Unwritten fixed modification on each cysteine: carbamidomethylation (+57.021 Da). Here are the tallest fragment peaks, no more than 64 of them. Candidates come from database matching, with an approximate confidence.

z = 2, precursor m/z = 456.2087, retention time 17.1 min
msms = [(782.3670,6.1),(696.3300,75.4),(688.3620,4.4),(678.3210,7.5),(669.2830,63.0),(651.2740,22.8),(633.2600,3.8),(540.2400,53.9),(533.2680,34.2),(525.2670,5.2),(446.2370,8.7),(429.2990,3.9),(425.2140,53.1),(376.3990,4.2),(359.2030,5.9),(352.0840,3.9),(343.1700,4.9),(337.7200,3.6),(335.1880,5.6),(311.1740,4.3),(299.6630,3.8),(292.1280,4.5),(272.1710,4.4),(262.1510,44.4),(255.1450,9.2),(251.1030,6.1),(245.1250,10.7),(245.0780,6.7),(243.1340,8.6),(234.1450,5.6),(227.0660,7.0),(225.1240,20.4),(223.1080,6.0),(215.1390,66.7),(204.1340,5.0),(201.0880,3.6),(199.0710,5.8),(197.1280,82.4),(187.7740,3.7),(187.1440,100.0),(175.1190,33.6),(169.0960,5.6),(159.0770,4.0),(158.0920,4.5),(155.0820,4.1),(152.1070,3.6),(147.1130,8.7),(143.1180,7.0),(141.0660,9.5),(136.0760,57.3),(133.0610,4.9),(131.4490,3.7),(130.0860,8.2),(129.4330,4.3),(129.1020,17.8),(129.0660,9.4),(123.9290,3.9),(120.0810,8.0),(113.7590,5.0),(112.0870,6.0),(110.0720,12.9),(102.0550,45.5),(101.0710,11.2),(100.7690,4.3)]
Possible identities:
- ELEDYSR (confidence 99%)
Modifications: none; Elemental formula: C38H58N10O16; Monoisotopic mass: 910.4032 Da; Precursor mass error: -0.4 ppm; Matched intensity: 49%; Cleavages seen: 6 of 6; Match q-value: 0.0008; Protein match: Threonine--tRNA ligase (thrS, P9WFT5); Order not fixed by the main ion series: none
Interpreted peaks:
  175.1190 y_1
  262.1510 y_2
  425.2140 y_3
  540.2400 y_4
  669.2830 y_5
  782.3670 y_6
  243.1340 b_2
  158.0920 y_1-NH3
  245.1250 y_2-NH3
  651.2740 y_5-H2O
  225.1240 b_2-H2O
  102.0550 a_1
  215.1390 a_2
  223.1080 internal YS-CO
  227.0660 internal ED-H2O
  245.0780 internal ED
  251.1030 internal YS
  112.0870 imm(R-NH3)
  136.0760 imm(Y)
Probably co-isolated: TLYSSSPR (2+, m/z 455.73): y_2 272.1710, y_3 359.2030, y_4 446.2370, y_5 533.2680, y_6 696.3300

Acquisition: Species listed for the study: Homo sapiens and Mycobacterium tuberculosis H37Rv. Experimental condition: material: exhaled breath condensate; extract: total protein, trypsin digest. The peptides result from digestion with trypsin. Run on Q Exactive HF-X.